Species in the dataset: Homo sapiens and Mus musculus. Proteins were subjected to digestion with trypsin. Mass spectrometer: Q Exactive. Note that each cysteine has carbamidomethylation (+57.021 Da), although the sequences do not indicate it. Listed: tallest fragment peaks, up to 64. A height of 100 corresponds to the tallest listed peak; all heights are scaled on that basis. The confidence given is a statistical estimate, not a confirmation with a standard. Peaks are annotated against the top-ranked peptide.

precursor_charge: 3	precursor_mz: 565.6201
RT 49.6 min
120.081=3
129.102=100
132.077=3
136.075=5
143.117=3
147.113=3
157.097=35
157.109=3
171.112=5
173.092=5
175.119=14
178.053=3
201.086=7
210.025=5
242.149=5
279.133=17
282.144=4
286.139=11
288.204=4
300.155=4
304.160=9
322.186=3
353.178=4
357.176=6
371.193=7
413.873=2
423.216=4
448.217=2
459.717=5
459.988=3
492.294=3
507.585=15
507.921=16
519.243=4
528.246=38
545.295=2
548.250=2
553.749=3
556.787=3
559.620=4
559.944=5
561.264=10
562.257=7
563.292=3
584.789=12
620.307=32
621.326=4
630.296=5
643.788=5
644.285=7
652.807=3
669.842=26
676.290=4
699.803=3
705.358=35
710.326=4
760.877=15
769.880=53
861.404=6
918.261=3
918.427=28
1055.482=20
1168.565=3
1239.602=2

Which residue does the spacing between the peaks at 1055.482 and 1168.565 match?
The spacing comes out at 113.083. That corresponds to leucine or isoleucine (L/I), residue mass 113.084.

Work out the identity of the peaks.
a2 (129.102), y14++ (769.880), y9++ (528.246), y13++ (705.358), b2 (157.097), y11++ (620.307), y8 (918.427), y12++ (669.842), y9 (1055.482), b15++ (760.877), y1 (175.119), y10++ (584.789), b3 (286.139), y4 (561.264), y2 (304.160), int EA (201.086), int EAVA (371.193), b4 (357.176), y7 (861.404), int AVA (242.149), y8++ (459.717), int EA-CO (173.092), parent-NH3+++ (559.944), int AV (171.112), int VEA-H2O (282.144), y5 (676.290), parent-H2O+++ (559.620), int VEA (300.155), y9-H2O++ (519.243), y1-H2O (157.109), y10 (1168.565), int AV-CO (143.117), int AIH (322.186), y11 (1239.602)

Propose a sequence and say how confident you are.
1. GVEAVAIHGGKDQEER (confidence 99%)

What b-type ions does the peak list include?
b2, b3, b4 and b15.

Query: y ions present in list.
y1, y2, y4, y5, y7, y8, y9, y10, y11, y12, y13 and y14.

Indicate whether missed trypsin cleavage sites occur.
1; cleavage was missed after K11.